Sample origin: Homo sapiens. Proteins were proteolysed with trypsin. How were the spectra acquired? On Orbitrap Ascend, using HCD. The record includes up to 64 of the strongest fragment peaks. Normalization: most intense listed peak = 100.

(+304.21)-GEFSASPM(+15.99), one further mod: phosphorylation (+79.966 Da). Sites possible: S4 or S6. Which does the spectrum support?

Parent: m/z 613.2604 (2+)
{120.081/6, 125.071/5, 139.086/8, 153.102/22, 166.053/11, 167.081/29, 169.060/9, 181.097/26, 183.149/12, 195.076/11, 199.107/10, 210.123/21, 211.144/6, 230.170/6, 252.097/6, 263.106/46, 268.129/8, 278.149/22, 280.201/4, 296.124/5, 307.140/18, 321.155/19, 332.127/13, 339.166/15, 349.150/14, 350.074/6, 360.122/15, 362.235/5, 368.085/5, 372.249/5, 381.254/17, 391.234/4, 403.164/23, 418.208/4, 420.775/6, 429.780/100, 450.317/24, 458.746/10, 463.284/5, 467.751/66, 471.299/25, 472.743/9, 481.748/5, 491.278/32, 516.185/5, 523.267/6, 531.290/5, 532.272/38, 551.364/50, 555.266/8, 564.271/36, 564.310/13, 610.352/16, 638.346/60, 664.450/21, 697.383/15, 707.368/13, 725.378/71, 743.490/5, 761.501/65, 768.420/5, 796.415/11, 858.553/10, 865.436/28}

b4 at 725.378 and b5 at 796.415 will fit S6 but will not fit S4. The residue carrying it is S6: (+304.21)-GEFSAS(+79.97)PM(+15.99).

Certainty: 99%
Fragment assignments: 120.081: immonium F; 166.053: y1; 199.107: y2-CH4SO; 263.106: y2; 332.127: y3-H3PO4; 362.235: b1; 403.164: y4-H3PO4; 463.284: a2; 491.278: b2; 564.271: prec-H3PO4++; 610.352: a3; 638.346: b3; 697.383: a4; 707.368: b4-H2O; 725.378: b4; 768.420: a5; 796.415: b5; 865.436: b6-H3PO4